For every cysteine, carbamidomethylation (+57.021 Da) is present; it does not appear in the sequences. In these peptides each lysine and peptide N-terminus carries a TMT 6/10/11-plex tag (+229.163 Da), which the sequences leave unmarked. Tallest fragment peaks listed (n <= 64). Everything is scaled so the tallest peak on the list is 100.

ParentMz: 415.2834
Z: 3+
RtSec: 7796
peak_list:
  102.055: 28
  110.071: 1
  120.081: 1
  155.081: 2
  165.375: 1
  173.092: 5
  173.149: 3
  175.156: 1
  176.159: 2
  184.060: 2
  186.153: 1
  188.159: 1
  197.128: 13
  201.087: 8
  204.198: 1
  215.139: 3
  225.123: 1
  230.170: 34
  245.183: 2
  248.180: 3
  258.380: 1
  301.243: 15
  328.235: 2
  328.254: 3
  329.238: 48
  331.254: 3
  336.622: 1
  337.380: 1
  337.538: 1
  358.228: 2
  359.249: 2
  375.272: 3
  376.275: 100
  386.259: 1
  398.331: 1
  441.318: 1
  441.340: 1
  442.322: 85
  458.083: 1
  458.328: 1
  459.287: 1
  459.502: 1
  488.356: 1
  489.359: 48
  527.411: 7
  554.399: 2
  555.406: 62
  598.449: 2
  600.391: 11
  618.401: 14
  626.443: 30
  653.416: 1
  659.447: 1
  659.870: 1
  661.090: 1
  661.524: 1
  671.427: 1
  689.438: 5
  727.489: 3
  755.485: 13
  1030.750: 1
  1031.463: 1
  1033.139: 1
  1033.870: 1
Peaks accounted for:
m/z 102.06: Imm-E
m/z 173.09: internal AE-CO
m/z 201.09: internal AE
m/z 230.17: whole tag
m/z 245.18: y2++
m/z 301.24: a1
m/z 329.24: b1
m/z 359.25: y1-NH3
m/z 376.28: y1
m/z 442.32: b2
m/z 489.36: y2
m/z 527.41: a3
m/z 555.41: b3
m/z 598.45: a4
m/z 600.39: y3-H2O
m/z 618.40: y3
m/z 626.44: b4
m/z 671.43: y4-H2O
m/z 689.44: y4
m/z 727.49: a5
m/z 755.49: b5
Best hit: VLLAELK, probability 0.99
Calculated monoisotopic mass: 1242.8317 Da; Share of listed intensity explained: 87%; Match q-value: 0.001; Measured neutral mass: 1242.828 Da; Residues whose order the peaks leave open: none

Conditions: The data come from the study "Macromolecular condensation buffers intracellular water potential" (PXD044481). Sample source (organism): Mus musculus. Experimental condition: material: primary lung fibroblasts; tmt channels: control, hypoosmotic, hyperosmotic, low temperature, high temperature (duplicates) mixed in one run. The sample was digested using trypsin. Fragmentation by HCD; spectra measured on Q Exactive.